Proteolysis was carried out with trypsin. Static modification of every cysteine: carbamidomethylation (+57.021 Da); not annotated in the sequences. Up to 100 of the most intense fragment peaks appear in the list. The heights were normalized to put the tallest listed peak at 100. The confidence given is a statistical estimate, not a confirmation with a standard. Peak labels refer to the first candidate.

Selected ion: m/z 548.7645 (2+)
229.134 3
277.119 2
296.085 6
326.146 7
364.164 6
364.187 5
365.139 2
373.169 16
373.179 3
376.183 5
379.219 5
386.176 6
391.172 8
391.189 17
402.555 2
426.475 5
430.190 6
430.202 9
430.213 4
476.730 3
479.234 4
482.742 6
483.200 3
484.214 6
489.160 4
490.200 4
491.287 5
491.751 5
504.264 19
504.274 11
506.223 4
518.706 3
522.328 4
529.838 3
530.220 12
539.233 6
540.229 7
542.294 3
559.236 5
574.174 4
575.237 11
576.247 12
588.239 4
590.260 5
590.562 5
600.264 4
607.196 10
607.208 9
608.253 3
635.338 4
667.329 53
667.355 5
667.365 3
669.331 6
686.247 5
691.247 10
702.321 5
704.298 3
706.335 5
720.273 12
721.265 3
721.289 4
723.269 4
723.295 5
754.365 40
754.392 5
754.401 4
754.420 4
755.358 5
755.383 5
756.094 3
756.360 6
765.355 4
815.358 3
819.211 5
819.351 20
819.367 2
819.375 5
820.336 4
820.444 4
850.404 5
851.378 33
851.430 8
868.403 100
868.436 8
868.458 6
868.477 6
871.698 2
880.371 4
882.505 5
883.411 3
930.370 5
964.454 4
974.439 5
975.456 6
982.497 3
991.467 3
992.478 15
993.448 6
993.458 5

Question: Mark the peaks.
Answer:
- y7, 868.403
- y5, 667.329
- y6, 754.365
- y7-NH3, 851.378
- y4, 504.264
- y3, 391.189
- y3-H2O, 373.169
- b5-H2O, 575.237
- b4, 430.190
- y8-NH3++, 482.742
- b6, 706.335
- y7-H2O, 850.404
- internal SYL, 364.187
- y8-NH3, 964.454

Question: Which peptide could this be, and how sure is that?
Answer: DLNSYLEDK
How sure: 0.99

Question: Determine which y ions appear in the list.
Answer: y3, y4, y5, y6 and y7.

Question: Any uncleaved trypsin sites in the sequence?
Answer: Missed cleavages: none.